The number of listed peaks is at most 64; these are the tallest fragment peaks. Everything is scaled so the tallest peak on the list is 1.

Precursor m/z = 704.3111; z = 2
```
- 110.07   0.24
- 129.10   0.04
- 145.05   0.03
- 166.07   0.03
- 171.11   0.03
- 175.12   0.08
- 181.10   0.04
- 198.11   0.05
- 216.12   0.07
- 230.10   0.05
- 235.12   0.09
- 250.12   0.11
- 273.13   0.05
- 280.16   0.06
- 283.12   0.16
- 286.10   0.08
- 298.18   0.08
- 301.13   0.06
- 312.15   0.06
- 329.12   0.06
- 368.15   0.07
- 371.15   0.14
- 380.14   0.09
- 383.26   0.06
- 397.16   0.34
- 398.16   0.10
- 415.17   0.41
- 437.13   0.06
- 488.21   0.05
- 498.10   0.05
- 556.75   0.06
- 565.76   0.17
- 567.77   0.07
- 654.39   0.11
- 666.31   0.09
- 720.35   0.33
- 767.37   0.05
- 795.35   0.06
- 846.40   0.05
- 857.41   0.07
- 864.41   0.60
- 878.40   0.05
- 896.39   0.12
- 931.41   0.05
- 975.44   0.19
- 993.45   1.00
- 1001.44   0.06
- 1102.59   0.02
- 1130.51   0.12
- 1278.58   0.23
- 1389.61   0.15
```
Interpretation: NYHPTVIC(gsh)R
Estimated confidence: 85%
Modifications: glutathionylation on C8
Molecular formula: C58H90N18O19S2
Theoretical neutral mass: 1406.6071 Da
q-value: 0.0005
Precursor neutral mass: 1406.608 Da
Order not shown by the fragments: N1-Y2, P4-T5, V6-R9
Fragment assignments: 795.35 y(4) | 993.45 y(6) | 1130.51 y(7) | 565.76 y(7) 2+ | 415.17 b(3) | 975.44 y(6)-H2O | 556.75 y(7)-H2O 2+ | 397.16 b(3)-H2O | 250.12 a(2) | 235.12 internal HP | 273.13 internal YH-CO | 298.18 internal PTV | 301.13 internal YH | 110.07 imm H

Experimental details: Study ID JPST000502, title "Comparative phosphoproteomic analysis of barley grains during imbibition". Recorded for this sample: organism: Hordeum vulgare; strain: Golden Promise; material: embryo; extract: phosphopeptide enrichment (HAMMOC, titania). Proteins were subjected to digestion with trypsin. Tandem mass spectra were obtained on TripleTOF 5600.